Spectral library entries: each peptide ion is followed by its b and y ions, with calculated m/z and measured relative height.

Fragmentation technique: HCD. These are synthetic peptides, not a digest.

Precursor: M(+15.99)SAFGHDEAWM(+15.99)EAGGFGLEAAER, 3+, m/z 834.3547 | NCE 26
175.119	9	y1+
235.075	8	b2+
304.162	2	y2+
306.112	5	b3+
375.199	11	y3+
446.236	12	y4+
539.270	2	y11++
574.727	19	b10++
575.278	16	y5+
648.245	36	b11++
677.309	2	y13++
688.362	12	y6+
712.766	37	b12++
745.384	58	y7+
748.284	12	b13++
762.288	2	b7+
776.795	9	b14++
805.306	11	b15++
891.330	8	b8+
892.452	17	y8+
907.351	3	b17++
949.474	32	y9+
962.367	29	b9+
1006.495	100	y10+
1077.532	37	y11+
1098.476	3	y20++
1133.995	2	y21++
1148.447	29	b10+
1206.575	30	y12+
1295.482	6	b11+
1353.610	2	y13+
1424.525	3	b12+
1495.562	2	b13+

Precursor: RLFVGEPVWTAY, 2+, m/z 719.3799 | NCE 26
182.081	21	y1+
253.118	26	y2+
354.166	15	y3+
400.227	11	b7++
417.261	3	b3+
449.761	13	b8++
516.329	8	b4+
540.245	13	y4+
542.801	19	b9++
573.351	2	b5+
593.324	29	b10++
628.843	7	b11++
702.393	55	b6+
736.366	16	y6+
799.446	3	b7+
898.515	100	b8+
1084.594	58	b9+
1185.641	31	b10+
1256.679	11	b11+

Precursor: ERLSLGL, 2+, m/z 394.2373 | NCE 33
132.102	100	y1+
189.123	73	y2+
286.151	18	b2+
399.235	7	b3+
486.267	65	b4+
599.351	38	b5+
656.373	82	b6+

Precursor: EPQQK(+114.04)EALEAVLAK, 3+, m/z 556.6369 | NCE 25
147.113	4	y1+
218.150	12	y2+
331.234	13	y3+
372.237	14	y7++
407.755	4	y8++
427.704	2	b6++
430.302	12	y4+
483.220	5	b4+
501.340	45	y5+
519.764	3	b8++
593.346	23	y10++
630.382	100	y6+
657.375	9	y11++
721.404	6	y12++
743.466	62	y7+
814.503	41	y8+
925.437	4	b7+
943.546	10	y9+

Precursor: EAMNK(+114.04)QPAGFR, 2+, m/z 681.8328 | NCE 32
175.119	12	y1+
201.087	10	b2+
379.209	11	y3+
450.246	5	y4+
516.273	6	y8++
547.299	100	y5+
581.793	8	y9++
675.357	36	y6+
688.308	5	b5+
917.495	15	y7+
1031.538	18	y8+
1162.579	6	y9+

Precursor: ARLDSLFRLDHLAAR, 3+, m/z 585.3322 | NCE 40
175.119	49	y1+
228.146	11	b2+
246.156	6	y2+
284.172	7	y5++
317.193	16	y3+
341.230	2	b3+
341.685	2	y6++
398.227	2	y7++
430.277	20	y4+
456.257	31	b4+
476.278	2	y8++
480.275	16	b8++
536.817	2	b9++
543.289	16	b5+
549.812	4	y9++
567.336	78	y5+
594.330	100	b10++
606.354	3	y10++
649.870	31	y11++
656.373	21	b6+
662.860	31	b11++
682.363	15	y6+
707.383	17	y12++
719.402	8	b12++
754.920	11	b13++
763.926	22	y13++
790.439	4	b14++
795.447	13	y7+
803.441	7	b7+